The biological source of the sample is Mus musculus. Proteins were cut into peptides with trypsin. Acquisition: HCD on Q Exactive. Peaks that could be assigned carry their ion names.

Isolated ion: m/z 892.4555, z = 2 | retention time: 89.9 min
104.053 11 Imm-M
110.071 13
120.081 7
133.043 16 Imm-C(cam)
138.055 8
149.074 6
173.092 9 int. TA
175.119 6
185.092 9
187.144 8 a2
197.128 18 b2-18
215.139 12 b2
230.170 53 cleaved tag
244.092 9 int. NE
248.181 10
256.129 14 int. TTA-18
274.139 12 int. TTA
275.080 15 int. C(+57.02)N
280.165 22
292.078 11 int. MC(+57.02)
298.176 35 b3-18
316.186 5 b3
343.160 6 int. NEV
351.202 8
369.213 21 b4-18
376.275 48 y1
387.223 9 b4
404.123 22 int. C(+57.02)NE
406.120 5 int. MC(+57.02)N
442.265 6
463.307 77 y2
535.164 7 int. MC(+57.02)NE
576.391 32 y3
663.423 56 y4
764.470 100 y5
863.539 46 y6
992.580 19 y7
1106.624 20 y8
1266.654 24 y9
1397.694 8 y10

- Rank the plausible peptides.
  LTTAMC(+57.02)NEVTSLSK(+229.16) (high, 99%)

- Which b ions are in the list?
  b2, b3 and b4.

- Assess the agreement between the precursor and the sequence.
  Expected m/z 892.4602; deviation -5.3 ppm.